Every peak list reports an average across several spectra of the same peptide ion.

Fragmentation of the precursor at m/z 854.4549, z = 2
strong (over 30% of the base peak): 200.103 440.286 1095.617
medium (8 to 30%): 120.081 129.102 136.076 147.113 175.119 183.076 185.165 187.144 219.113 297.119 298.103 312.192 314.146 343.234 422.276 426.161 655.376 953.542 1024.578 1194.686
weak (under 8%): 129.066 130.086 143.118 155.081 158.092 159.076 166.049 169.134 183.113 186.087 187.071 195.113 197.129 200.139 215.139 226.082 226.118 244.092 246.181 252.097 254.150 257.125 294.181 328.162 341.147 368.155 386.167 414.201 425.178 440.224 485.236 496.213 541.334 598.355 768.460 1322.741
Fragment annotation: 147.11 -> y1+, 246.18 -> y2+, 343.23 -> y3+, 440.29 -> y4+, 541.33 -> y5+, 598.36 -> y6+, 655.38 -> y7+, 768.46 -> y8+, 953.54 -> y10+, 1024.58 -> y11+, 1095.62 -> y12+, 1194.69 -> y13+, 1322.74 -> y14+, 200.10 -> b2+, 386.17 -> b4+, 129.10 -> y1-H2O+, 130.09 -> y1-NH3+, 422.28 -> y4-H2O+, 183.08 -> b2-NH3+, 297.12 -> b3-H2O+, 298.10 -> b3-NH3+, 368.16 -> b4-H2O+, 496.21 -> b5-H2O+, 129.07 -> int(AG), 158.09 -> int(GQ-CO), 159.08 -> int(GT), 169.13 -> int(PV-CO), 186.09 -> int(GQ), 187.07 -> int(N(deam)A), 195.11 -> int(PP), 197.13 -> int(PV), 244.09 -> int(QN(deam)), 257.13 -> int(AGQ), 294.18 -> int(PPV), 328.16 -> int(AAGQ), 414.20 -> int(N(deam)AQV)
Potential peptides:
#1 AQN(deam)AQVAAGQLGGTPPVK 99%
Monoisotopic mass: 1706.8951 Da; Backbone bonds with an ion: 14 of 17; Order taken from the database: A1-Q2, N3-A4, G9-Q10

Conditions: The biological material was derived from Escherichia coli. Peptide fragmentation: HCD.